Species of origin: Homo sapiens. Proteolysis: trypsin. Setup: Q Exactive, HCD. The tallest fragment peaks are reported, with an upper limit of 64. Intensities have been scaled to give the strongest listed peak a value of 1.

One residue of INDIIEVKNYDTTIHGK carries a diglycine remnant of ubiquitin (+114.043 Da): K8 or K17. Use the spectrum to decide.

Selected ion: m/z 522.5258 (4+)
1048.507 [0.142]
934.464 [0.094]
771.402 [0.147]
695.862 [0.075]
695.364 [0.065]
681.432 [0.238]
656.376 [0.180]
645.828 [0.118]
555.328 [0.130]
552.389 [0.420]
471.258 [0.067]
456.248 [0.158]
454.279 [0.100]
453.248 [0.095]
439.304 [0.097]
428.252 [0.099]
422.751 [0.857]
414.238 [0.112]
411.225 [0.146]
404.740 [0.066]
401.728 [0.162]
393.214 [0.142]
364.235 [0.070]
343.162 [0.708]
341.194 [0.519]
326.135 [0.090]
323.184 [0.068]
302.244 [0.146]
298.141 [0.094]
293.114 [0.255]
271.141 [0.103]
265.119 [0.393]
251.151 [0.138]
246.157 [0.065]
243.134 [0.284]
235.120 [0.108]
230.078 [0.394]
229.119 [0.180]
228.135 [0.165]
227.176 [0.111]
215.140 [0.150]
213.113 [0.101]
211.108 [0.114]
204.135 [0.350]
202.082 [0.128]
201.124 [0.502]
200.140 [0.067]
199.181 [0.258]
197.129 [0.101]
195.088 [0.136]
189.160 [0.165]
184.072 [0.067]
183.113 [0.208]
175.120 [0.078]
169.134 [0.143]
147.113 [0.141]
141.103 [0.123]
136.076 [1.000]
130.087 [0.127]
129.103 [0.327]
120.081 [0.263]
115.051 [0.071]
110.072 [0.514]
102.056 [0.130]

y2+ at 204.135, y3+ at 341.194 and y6+ at 656.376 can be matched with the modification on K8, but not with it on K17. Assigned site K8: INDIIEVK[GG]NYDTTIHGK.

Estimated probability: 99%
Explained peaks:
147.113  y1+
204.135  y2+
341.194  y3+
454.279  y4+
555.328  y5+
656.376  y6+
771.402  y7+
934.464  y8+
1048.507  y9+
645.828  y10++
695.364  y11++
228.135  b2+
343.162  b3+
456.248  b4+
129.103  y1-H2O+
130.087  y1-NH3+
323.184  y3-H2O+
211.108  b2-NH3+
326.135  b3-NH3+
200.140  a2+
428.252  a4+
453.248  internal TTIH
471.258  internal EVK[GG]
102.056  imm. E
110.072  imm. H
136.076  imm. Y
695.862  y11++ 13C